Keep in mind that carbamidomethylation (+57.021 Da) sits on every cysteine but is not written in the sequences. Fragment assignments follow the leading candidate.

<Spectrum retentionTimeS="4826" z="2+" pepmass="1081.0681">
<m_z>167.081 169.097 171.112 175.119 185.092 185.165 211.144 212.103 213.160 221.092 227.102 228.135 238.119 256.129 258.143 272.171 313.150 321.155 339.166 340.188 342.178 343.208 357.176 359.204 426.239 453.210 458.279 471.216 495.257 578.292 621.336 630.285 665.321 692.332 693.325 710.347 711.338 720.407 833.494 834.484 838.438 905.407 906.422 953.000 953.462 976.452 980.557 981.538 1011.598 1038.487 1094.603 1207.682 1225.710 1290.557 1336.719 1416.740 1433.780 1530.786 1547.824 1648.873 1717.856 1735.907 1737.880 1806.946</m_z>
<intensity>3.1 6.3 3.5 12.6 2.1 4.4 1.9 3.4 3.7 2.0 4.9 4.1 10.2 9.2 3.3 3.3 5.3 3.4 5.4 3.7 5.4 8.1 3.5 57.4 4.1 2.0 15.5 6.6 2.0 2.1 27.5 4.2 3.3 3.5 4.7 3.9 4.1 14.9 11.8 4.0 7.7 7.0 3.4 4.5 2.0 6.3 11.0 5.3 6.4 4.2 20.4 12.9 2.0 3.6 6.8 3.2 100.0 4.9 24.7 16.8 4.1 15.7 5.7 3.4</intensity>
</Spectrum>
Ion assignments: 175.119 is y1 | 359.204 is y3 | 458.279 is y4 | 621.336 is y5 | 720.407 is y6 | 833.494 is y7 | 980.557 is y8 | 1094.603 is y9 | 1207.682 is y10 | 1336.719 is y11 | 1433.780 is y12 | 1547.824 is y13 | 1648.873 is y14 | 1735.907 is y15 | 1806.946 is y16 | 171.112 is b2 | 258.143 is b3 | 426.239 is b5 | 342.178 is y3-NH3 | 1416.740 is y12-NH3 | 1530.786 is y13-NH3 | 495.257 is b6-H2O | 710.347 is b8-H2O | 711.338 is b8-NH3 | 167.081 is internal SP-H2O | 169.097 is internal PA | 185.092 is internal SP | 185.165 is internal LV-CO | 212.103 is internal NP | 213.160 is internal LV | 227.102 is internal PE | 228.135 is internal LN | 238.119 is internal SPA-H2O | 256.129 is internal SPA | 313.150 is internal TNP | 339.166 is internal ELN-H2O | 340.188 is internal PEL | 357.176 is internal ELN
Proposed peptide: LGSPASTNPELNFLVYVPSR (high)
Formula: C98H153N25O30
Mass error: +0.1 ppm
Share of listed intensity explained: 80%
Source protein: GPI transamidase component PIG-S (DPMN_167183, A0A9D4F096)
Location: 302-321
Residues the ladder does not order: L1-G2, P18-S19

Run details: The sample material stems from Dreissena polymorpha. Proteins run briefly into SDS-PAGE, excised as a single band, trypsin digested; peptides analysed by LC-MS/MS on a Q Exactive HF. The protease used was trypsin.